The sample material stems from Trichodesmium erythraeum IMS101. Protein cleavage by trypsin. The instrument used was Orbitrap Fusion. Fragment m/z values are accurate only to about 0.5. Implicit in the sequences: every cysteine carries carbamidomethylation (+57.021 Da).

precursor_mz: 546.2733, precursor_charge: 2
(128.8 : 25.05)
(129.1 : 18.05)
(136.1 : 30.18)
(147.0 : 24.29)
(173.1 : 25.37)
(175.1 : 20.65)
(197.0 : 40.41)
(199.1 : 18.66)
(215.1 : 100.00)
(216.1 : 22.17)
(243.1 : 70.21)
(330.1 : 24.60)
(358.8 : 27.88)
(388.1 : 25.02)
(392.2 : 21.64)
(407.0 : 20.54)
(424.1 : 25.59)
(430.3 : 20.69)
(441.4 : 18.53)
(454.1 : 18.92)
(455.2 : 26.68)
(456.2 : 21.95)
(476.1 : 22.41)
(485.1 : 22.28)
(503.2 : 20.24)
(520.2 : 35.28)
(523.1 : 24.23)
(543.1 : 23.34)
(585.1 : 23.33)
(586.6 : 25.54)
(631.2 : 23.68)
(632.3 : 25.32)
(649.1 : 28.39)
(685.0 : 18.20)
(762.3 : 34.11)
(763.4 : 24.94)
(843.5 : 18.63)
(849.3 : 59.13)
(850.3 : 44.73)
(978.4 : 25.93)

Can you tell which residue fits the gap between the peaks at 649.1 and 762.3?
The peaks are 113.2 apart, matching leucine or isoleucine (L/I) with residue mass 113.1.

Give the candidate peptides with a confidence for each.
LESLENQMK
Reliability: 0.99
Alternatives: none in contention

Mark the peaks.
147.0 [y1 +K] | 520.2 [y4 +NQM] | 649.1 [y5 +E] | 762.3 [y6 +L] | 849.3 [y7 +S] | 978.4 [y8 +E] | 243.1 [b2 +LE] | 330.1 [b3 +S] | 388.1 [y3-H2O] | 503.2 [y4-NH3] | 631.2 [y5-H2O] | 215.1 [a2]

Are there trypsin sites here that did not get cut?
No missed cleavages.

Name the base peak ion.
That's a2 at m/z 215.1, in other words the first 2 residues (LE), charge 1+, minus CO.